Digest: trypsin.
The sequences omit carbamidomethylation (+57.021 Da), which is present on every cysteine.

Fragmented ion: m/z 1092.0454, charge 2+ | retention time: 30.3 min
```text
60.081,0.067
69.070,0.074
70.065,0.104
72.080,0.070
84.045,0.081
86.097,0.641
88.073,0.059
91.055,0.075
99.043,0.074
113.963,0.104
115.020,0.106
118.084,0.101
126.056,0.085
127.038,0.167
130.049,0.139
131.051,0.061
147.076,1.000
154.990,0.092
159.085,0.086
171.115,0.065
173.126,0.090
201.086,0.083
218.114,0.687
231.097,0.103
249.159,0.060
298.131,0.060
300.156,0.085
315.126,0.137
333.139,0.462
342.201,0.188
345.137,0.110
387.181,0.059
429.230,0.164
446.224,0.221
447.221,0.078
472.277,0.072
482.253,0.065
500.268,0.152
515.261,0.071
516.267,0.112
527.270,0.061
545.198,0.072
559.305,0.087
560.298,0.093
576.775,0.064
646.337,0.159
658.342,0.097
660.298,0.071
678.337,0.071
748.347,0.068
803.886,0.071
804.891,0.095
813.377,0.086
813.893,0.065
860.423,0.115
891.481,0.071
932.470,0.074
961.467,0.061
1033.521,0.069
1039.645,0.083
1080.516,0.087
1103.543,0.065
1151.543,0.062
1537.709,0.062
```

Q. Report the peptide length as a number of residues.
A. 21 residues.

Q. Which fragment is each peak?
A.
  147.076 y1+
  218.114 y2+
  333.139 y3+
  446.224 y4+
  559.305 y5+
  646.337 y6+
  961.467 y9+
  1103.543 y11+
  171.115 b2+
  515.261 b5+
  678.337 b6+
  1080.516 b10+
  1151.543 b11+
  1537.709 b15+
  130.049 y1-NH3+
  201.086 y2-NH3+
  315.126 y3-H2O+
  860.423 b8-H2O+
  300.156 int. LDA
  342.201 int. LLD
  345.137 int. AASD
  429.230 int. DISL
  72.080 imm V
  84.045 imm Q-NH3
  86.097 imm L/I

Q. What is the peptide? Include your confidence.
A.
- VAGTWYSLAMAASDISLLDAQ	99%

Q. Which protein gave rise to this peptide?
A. Beta-lactoglobulin (LGB, P02756), residues 33 to 53; it is shared, with other genes numbering 3.